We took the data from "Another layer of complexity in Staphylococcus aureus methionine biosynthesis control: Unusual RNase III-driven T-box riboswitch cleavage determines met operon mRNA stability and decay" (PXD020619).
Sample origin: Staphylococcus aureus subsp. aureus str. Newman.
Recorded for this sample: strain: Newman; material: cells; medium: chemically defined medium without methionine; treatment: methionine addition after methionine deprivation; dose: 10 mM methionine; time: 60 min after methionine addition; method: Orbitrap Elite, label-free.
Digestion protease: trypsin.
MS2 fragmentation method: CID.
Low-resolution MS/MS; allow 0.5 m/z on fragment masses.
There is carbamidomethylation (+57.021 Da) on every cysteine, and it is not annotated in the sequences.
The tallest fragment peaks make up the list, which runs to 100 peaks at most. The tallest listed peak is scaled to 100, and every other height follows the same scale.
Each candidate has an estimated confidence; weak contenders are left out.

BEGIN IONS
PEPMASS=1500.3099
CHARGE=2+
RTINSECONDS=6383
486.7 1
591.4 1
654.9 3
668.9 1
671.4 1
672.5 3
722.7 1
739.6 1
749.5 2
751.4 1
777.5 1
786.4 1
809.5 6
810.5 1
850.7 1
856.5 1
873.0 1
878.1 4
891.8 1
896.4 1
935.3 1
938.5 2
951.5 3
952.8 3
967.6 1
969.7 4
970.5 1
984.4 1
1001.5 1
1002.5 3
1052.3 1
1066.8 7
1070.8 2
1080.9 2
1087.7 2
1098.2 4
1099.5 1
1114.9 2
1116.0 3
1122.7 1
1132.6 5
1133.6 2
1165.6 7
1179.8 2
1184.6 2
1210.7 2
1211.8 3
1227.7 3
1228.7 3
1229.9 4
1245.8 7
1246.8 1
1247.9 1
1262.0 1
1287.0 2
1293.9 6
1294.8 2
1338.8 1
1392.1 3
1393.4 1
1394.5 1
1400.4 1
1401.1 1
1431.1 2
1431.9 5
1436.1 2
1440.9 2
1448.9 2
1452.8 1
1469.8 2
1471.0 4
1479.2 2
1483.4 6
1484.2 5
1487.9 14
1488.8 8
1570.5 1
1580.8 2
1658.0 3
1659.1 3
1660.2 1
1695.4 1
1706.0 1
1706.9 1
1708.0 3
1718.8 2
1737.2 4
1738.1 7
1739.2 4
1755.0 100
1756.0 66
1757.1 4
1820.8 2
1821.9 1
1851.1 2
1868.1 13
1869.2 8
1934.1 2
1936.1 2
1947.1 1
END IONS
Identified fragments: y6 672.5 | y7 809.5 | y9 1066.8 | y10 1179.8 | y11 1293.9 | y12 1431.1 | y13 1487.9 | y15 1658.0 | y16 1755.0 | y16²⁺ 878.1 | y17 1868.1 | y22²⁺ 1229.9 | b9 969.7 | b10 1132.6 | b11 1245.8 | b18 1934.1 | y13-H2O 1469.8 | y13-NH3 1471.0 | y16-H2O 1737.2 | y16-NH3 1738.1 | y17-NH3 1851.1 | b9-H2O 951.5 | b11-H2O 1227.7 | b11-NH3 1228.7 | y7 iso1 810.5 | b9 iso1 970.5 | b10 iso1 1133.6 | b11 iso1 1246.8 | y11 iso1 1294.8 | y13 iso1 1488.8 | y15 iso1 1659.1 | y16-NH3 iso1 1739.2 | y16 iso1 1756.0 | y17 iso1 1869.2
Sequence: LSNNIEINAYIPGIGHNLQEHSVVLVR (confidence 99%)
PTMs: none | Chemical formula: C133H215N39O40 | Theoretical neutral mass: 2998.5989 Da | Bonds covered: 12 of 26 | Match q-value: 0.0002 | Protein: Small ribosomal subunit protein uS12 (rpsL, A6QEJ7) | Location: 70-96 | Organism: Staphylococcus aureus | Stretches of unproven order: L1-I5, E6-A9, G13-I14, Q19-E20, S22-R27